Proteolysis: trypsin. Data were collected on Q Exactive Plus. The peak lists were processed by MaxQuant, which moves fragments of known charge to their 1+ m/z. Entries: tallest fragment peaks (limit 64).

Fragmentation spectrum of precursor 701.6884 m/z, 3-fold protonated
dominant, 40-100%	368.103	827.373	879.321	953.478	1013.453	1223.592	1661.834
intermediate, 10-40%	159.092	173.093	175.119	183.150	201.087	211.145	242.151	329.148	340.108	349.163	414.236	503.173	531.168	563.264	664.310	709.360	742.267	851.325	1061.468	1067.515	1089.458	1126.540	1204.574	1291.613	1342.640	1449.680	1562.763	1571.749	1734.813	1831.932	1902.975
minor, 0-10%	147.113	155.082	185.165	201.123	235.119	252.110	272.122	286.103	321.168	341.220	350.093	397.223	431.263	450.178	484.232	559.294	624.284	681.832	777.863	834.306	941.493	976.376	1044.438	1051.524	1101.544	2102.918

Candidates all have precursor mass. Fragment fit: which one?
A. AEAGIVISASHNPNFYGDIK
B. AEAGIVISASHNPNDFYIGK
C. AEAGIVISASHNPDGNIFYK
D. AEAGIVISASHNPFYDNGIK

AEAGIVISASHNPFYDNGIK, option D.

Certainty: firm
Annotated peaks:
953.478: y(8)
1661.834: y(15)
1449.680: y(13)
201.087: b(2)
1562.763: y(14)
173.093: a(2)
1902.975: y(18)
1067.515: y(9)
1204.574: y(10)
709.360: y(6)
1831.932: y(17)
349.163: internal HNP
1291.613: y(11)
242.151: internal AGI
329.148: b(4)
414.236: y(4)-NH3
272.122: b(3)
431.263: y(4)
147.113: y(1)
341.220: internal AGIV
681.832: y(12)^2